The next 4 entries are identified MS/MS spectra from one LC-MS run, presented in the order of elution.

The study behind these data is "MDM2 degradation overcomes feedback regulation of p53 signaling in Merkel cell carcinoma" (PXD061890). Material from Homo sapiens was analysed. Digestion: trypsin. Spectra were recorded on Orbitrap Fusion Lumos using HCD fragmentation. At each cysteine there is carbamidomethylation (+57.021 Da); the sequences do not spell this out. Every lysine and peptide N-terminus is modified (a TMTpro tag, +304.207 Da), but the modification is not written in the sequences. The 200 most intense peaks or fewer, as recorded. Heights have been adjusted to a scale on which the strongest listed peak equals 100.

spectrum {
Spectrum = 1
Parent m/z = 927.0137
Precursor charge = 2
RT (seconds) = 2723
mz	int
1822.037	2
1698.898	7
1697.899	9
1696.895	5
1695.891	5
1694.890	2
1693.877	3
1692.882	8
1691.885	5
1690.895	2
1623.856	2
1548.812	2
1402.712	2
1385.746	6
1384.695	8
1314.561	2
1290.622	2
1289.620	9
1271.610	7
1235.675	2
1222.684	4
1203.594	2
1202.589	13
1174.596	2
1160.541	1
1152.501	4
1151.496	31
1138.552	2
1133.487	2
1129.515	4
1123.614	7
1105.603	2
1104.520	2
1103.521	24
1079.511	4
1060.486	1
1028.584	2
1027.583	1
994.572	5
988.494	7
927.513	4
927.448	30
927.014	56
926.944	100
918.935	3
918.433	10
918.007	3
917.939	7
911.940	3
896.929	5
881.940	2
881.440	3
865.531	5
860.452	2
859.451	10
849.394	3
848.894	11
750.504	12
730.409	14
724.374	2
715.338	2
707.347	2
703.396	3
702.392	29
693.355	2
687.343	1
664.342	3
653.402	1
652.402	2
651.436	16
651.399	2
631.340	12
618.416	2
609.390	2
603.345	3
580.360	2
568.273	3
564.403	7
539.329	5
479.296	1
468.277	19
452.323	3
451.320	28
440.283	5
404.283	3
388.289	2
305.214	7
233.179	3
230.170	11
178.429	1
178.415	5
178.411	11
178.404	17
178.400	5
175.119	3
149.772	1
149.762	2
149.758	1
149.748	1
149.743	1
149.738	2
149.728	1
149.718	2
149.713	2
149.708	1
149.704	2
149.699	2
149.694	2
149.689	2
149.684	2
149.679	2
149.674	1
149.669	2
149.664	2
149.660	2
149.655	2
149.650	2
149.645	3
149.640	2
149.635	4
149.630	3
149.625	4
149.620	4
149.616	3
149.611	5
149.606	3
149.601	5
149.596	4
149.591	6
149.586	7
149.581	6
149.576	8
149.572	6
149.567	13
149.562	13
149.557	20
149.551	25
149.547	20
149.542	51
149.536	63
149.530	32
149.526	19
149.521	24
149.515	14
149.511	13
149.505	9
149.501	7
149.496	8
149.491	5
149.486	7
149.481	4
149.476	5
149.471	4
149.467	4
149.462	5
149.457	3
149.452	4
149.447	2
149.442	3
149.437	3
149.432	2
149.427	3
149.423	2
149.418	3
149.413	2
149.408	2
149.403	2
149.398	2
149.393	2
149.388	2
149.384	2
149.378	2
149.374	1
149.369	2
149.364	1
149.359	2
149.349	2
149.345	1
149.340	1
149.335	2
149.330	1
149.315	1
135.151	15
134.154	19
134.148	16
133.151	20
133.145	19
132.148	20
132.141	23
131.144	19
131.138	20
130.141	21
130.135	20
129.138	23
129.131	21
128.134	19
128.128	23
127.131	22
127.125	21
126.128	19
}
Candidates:
  YYVEEDVSIK (prob. 0.99)
Calculated monoisotopic mass: 1852.0115 Da; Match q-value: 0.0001
Peak labels:
- 126.128: reporter ion
- 127.125: reporter ion
- 127.131: reporter ion
- 128.128: reporter ion
- 128.134: reporter ion
- 129.131: reporter ion
- 129.138: reporter ion
- 130.135: reporter ion
- 130.141: reporter ion
- 131.138: reporter ion
- 131.144: reporter ion
- 132.141: reporter ion
- 132.148: reporter ion
- 133.145: reporter ion
- 133.151: reporter ion
- 134.148: reporter ion
- 134.154: reporter ion
- 135.151: reporter ion
- 305.214: whole tag
- 440.283: a1
- 451.320: y1
- 452.323: y1+i
- 468.277: b1
- 564.403: y2
- 603.345: a2
- 631.340: b2
- 651.436: y3
- 730.409: b3
- 750.504: y4
- 859.451: b4
- 860.452: b4+i
- 865.531: y5
- 918.007: parent-H2O(2+)
- 927.014: parent(2+)
- 927.513: parent(2+)+i
- 988.494: b5
- 994.572: y6
- 1103.521: b6
- 1104.520: b6+i
- 1105.603: y7-H2O
- 1123.614: y7
- 1174.596: a7
- 1202.589: b7
- 1203.594: b7+i
- 1222.684: y8
- 1271.610: b8-H2O
- 1289.620: b8
- 1290.622: b8+i
- 1384.695: b9-H2O
- 1385.746: y9
- 1402.712: b9

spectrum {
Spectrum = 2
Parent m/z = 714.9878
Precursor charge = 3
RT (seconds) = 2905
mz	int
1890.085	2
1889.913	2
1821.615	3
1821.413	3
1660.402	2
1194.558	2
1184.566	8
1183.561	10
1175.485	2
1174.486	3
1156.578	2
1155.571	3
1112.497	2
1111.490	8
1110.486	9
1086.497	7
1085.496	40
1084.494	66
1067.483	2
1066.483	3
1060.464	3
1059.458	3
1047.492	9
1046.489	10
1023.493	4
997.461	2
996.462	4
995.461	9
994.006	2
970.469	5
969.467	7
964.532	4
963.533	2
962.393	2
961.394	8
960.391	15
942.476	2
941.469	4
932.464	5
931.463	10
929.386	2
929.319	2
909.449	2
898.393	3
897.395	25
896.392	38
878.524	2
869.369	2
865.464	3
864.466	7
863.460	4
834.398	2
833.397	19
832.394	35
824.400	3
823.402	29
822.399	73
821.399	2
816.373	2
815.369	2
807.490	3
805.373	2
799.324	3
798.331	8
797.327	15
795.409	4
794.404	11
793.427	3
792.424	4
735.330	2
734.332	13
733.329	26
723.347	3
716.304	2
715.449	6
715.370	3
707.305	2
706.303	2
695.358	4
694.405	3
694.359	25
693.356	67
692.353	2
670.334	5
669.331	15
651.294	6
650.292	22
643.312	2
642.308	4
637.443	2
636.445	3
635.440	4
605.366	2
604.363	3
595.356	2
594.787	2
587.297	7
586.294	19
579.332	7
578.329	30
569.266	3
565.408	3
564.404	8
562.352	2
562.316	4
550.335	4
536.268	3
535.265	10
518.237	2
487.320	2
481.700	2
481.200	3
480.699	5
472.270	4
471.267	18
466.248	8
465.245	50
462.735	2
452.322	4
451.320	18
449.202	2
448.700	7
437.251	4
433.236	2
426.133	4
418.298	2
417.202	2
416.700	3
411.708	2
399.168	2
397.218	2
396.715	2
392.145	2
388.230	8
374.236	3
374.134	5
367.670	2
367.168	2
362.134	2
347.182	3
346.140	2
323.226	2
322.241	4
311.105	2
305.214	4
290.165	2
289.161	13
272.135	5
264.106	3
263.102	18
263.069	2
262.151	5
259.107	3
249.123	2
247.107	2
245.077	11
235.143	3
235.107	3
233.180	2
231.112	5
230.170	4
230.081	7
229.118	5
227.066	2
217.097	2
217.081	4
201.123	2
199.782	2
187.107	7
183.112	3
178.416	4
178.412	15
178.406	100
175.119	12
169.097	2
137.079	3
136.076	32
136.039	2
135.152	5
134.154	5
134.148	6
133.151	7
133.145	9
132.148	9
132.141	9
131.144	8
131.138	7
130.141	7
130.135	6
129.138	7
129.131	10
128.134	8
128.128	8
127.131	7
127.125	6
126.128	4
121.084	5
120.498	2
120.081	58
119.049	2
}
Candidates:
  CLDEFDVYM(+15.99)DM(+15.99)VNR (prob. 0.99)
Calculated monoisotopic mass: 2141.9393 Da; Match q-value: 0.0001
Peak labels:
- 120.081: imm. F
- 121.084: imm. F+i
- 126.128: reporter ion
- 127.125: reporter ion
- 127.131: reporter ion
- 128.128: reporter ion
- 128.134: reporter ion
- 129.131: reporter ion
- 129.138: reporter ion
- 130.135: reporter ion
- 130.141: reporter ion
- 131.138: reporter ion
- 131.144: reporter ion
- 132.141: reporter ion
- 132.148: reporter ion
- 133.145: reporter ion
- 133.151: reporter ion
- 134.148: reporter ion
- 134.154: reporter ion
- 135.152: reporter ion
- 136.076: imm. Y
- 137.079: imm. Y+i
- 175.119: y1
- 201.123: int. LD-CO
- 217.081: int. DE-CO
- 227.066: int. DE-H2O
- 229.118: int. LD
- 235.107: int. FD-CO
- 245.077: int. DE
- 263.069: int. M(+15.99)D
- 263.102: int. FD
- 264.106: int. FD+i
- 272.135: y2-NH3
- 289.161: y2
- 290.165: y2+i
- 305.214: whole tag
- 311.105: int. YM(+15.99)
- 367.168: y6-CH4SO(2+)
- 374.134: int. DEF-H2O
- 388.230: y3
- 392.145: int. DEF
- 399.168: y6(2+)
- 426.133: int. YM(+15.99)D
- 437.251: a1
- 448.700: y7-CH4SO(2+)
- 449.202: y7-CH4SO(2+)+i
- 465.245: b1
- 466.248: b1+i
- 471.267: y4-CH4SO
- 472.270: y4-CH4SO+i
- 480.699: y7(2+)
- 481.200: y7(2+)+i
- 481.700: y7(2+)+2i
- 518.237: y4-NH3
- 535.265: y4
- 536.268: y4+i
- 550.335: a2
- 578.329: b2
- 579.332: b2+i
- 586.294: y5-CH4SO
- 587.297: y5-CH4SO+i
- 650.292: y5
- 651.294: y5+i
- 693.356: b3
- 694.359: b3+i
- 695.358: b3+2i
- 733.329: y6-CH4SO
- 734.332: y6-CH4SO+i
- 735.330: y6-CH4SO+2i
- 794.404: a4
- 795.409: a4+i
- 797.327: y6
- 798.331: y6+i
- 822.399: b4
- 823.402: b4+i
- 824.400: b4+2i
- 896.392: y7-CH4SO
- 897.395: y7-CH4SO+i
- 898.393: y7-CH4SO+2i
- 941.469: a5
- 942.476: a5+i
- 960.391: y7
- 961.394: y7+i
- 962.393: y7+2i
- 969.467: b5
- 970.469: b5+i
- 995.461: y8-CH4SO
- 996.462: y8-CH4SO+i
- 997.461: y8-CH4SO+2i
- 1059.458: y8
- 1060.464: y8+i
- 1066.483: b6-H2O
- 1067.483: b6-H2O+i
- 1084.494: b6
- 1085.496: b6+i
- 1086.497: b6+2i
- 1110.486: y9-CH4SO
- 1111.490: y9-CH4SO+i
- 1112.497: y9-CH4SO+2i
- 1155.571: a7
- 1156.578: a7+i
- 1174.486: y9
- 1175.485: y9+i
- 1183.561: b7
- 1184.566: b7+i

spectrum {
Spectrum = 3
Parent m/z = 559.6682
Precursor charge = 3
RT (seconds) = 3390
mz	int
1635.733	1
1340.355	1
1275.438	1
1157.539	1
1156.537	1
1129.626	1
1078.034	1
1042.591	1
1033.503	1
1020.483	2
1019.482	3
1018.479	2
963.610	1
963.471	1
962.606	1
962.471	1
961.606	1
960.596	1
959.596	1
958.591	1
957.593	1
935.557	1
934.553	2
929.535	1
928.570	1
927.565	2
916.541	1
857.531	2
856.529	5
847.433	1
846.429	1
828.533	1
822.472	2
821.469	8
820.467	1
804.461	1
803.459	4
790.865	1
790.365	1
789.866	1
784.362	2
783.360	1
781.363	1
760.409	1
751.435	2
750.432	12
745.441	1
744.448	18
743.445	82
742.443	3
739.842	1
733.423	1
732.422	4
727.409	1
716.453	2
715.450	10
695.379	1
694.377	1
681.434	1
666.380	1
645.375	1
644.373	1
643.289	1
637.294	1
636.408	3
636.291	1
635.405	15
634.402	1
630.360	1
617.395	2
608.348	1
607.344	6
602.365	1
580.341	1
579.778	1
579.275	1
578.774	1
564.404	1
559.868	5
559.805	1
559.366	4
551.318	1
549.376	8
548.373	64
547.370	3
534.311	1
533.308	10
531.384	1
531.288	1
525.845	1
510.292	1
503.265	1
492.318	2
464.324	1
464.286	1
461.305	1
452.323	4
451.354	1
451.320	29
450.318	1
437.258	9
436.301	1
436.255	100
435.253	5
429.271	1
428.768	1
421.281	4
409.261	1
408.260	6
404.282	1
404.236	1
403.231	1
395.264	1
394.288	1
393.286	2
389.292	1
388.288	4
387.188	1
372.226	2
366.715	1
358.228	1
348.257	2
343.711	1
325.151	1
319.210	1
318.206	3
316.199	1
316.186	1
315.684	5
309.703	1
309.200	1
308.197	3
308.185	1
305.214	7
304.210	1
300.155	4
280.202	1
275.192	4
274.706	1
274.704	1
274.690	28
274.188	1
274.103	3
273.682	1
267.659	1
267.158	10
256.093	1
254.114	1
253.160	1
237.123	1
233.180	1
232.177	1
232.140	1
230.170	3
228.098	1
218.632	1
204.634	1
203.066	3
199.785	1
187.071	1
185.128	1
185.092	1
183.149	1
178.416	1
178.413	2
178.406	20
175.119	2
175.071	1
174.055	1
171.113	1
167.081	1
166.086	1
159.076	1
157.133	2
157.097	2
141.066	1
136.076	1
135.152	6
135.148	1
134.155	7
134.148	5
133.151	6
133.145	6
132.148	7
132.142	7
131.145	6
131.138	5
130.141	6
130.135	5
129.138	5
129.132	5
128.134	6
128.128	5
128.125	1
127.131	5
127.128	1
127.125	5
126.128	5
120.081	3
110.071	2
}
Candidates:
  MPPLIADSPK (prob. 0.99)
Calculated monoisotopic mass: 1675.9828 Da; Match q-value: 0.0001
Peak labels:
- 126.128: reporter ion
- 127.125: reporter ion
- 127.128: reporter ion
- 127.131: reporter ion
- 128.125: reporter ion
- 128.128: reporter ion
- 128.134: reporter ion
- 129.132: reporter ion
- 129.138: reporter ion
- 130.135: reporter ion
- 130.141: reporter ion
- 131.138: reporter ion
- 131.145: reporter ion
- 132.142: reporter ion
- 132.148: reporter ion
- 133.145: reporter ion
- 133.151: reporter ion
- 134.148: reporter ion
- 134.155: reporter ion
- 135.148: reporter ion
- 135.152: reporter ion
- 157.097: int. SP-CO
- 157.133: int. IA-CO
- 159.076: int. AD-CO
- 167.081: int. SP-H2O
- 175.071: int. DS-CO
- 185.092: int. SP
- 185.128: int. IA
- 187.071: int. AD
- 203.066: int. DS
- 256.093: int. ADS-H2O
- 274.103: int. ADS
- 274.690: y2(2+)
- 275.192: y2(2+)+i
- 300.155: int. IAD
- 305.214: whole tag
- 308.197: int. PPL
- 309.200: int. PPL+i
- 318.206: y3(2+)
- 366.715: y4-H2O(2+)
- 387.188: int. IADS
- 395.264: int. PLIA
- 408.260: a1
- 409.261: a1+i
- 421.281: int. PPLI
- 436.255: b1
- 437.258: b1+i
- 451.320: y1
- 452.323: y1+i
- 492.318: int. PPLIA
- 510.292: int. PLIAD
- 533.308: b2
- 534.311: b2+i
- 548.373: y2
- 549.376: y2+i
- 602.365: a3
- 607.344: int. PPLIAD
- 608.348: int. PPLIAD+i
- 617.395: y3-H2O
- 630.360: b3
- 635.405: y3
- 636.408: y3+i
- 715.450: a4
- 716.453: a4+i
- 732.422: y4-H2O
- 733.423: y4-H2O+i
- 743.445: b4
- 744.448: b4+i
- 750.432: y4
- 751.435: y4+i
- 803.459: y5-H2O
- 804.461: y5-H2O+i
- 821.469: y5
- 822.472: y5+i
- 828.533: a5
- 856.529: b5
- 857.531: b5+i
- 916.541: y6-H2O
- 927.565: b6
- 928.570: b6+i
- 934.553: y6
- 935.557: y6+i
- 1042.591: b7
- 1129.626: b8

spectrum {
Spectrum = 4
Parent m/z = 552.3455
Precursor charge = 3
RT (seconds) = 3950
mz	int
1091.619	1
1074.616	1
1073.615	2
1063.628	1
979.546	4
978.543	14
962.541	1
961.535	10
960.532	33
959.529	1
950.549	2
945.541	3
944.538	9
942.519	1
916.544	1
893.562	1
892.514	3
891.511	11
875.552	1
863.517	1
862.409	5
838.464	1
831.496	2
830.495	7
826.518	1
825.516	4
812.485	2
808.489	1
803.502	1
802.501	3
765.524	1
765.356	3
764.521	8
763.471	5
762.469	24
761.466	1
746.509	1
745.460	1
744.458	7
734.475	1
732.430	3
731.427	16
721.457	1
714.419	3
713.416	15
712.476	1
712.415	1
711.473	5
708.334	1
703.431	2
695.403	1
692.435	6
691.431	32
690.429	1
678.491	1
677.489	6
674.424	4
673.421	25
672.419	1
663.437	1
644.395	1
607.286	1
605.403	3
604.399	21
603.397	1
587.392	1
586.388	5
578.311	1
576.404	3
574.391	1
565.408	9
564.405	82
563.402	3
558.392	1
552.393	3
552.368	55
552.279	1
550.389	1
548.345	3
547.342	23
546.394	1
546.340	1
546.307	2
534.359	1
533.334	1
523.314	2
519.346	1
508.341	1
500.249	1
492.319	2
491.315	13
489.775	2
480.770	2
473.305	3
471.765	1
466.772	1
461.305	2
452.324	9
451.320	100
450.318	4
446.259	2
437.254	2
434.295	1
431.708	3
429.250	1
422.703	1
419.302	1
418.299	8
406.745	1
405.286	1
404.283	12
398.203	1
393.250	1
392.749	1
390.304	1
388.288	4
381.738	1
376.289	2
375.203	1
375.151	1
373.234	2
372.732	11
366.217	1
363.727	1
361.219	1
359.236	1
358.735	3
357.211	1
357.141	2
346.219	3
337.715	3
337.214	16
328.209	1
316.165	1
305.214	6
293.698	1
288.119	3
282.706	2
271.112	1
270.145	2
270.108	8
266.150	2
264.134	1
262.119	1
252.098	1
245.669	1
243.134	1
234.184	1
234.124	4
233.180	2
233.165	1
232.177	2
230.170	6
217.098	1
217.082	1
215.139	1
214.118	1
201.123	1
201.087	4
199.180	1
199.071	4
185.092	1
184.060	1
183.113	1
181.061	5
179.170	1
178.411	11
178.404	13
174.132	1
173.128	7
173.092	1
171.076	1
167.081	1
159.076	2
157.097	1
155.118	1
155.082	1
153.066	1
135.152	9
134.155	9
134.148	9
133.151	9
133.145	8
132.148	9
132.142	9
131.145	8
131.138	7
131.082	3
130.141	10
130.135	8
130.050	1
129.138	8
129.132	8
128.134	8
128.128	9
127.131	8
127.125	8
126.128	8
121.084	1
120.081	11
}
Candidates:
  VSLSAESLLK (prob. 0.99)
Calculated monoisotopic mass: 1654.0162 Da; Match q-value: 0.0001
Peak labels:
- 126.128: reporter ion
- 127.125: reporter ion
- 127.131: reporter ion
- 128.128: reporter ion
- 128.134: reporter ion
- 129.132: reporter ion
- 129.138: reporter ion
- 130.135: reporter ion
- 130.141: reporter ion
- 131.082: int. SA-CO
- 131.138: reporter ion
- 131.145: reporter ion
- 132.142: reporter ion
- 132.148: reporter ion
- 133.145: reporter ion
- 133.151: reporter ion
- 134.148: reporter ion
- 134.155: reporter ion
- 135.152: reporter ion
- 159.076: int. SA
- 173.092: int. AE-CO
- 173.128: int. SL-CO
- 174.132: int. SL-CO+i
- 183.113: int. SL-H2O
- 199.071: int. ES-H2O
- 201.087: int. AE
- 201.123: int. SL
- 217.082: int. ES
- 270.108: int. SAE-H2O
- 271.112: int. SAE-H2O+i
- 282.706: y2(2+)
- 288.119: int. SAE
- 305.214: whole tag
- 375.151: int. SAES
- 376.289: a1
- 404.283: b1
- 405.286: b1+i
- 434.295: y1-NH3
- 451.320: y1
- 452.324: y1+i
- 473.305: b2-H2O
- 491.315: b2
- 492.319: b2+i
- 546.340: parent-H2O(3+)
- 546.394: y2-H2O
- 564.405: y2
- 565.408: y2+i
- 576.404: a3
- 586.388: b3-H2O
- 587.392: b3-H2O+i
- 604.399: b3
- 605.403: b3+i
- 663.437: a4
- 673.421: b4-H2O
- 674.424: b4-H2O+i
- 677.489: y3
- 678.491: y3+i
- 691.431: b4
- 692.435: b4+i
- 734.475: a5
- 744.458: b5-H2O
- 745.460: b5-H2O+i
- 746.509: y4-H2O
- 762.469: b5
- 763.471: b5+i
- 764.521: y4
- 765.524: y4+i
- 863.517: a6
- 875.552: y5-H2O
- 891.511: b6
- 892.514: b6+i
- 893.562: y5
- 950.549: a7
- 960.532: b7-H2O
- 961.535: b7-H2O+i
- 962.541: b7-H2O+2i
- 978.543: b7
- 979.546: b7+i
- 1063.628: a8
- 1073.615: b8-H2O
- 1074.616: b8-H2O+i
- 1091.619: b8
Likely interfering peptide: IEPSVNFLK/3 at m/z 552.34, with b2 547.342, b3 644.395, y3 711.473, b4 731.427, y4 825.516, b5 830.495, b6 944.538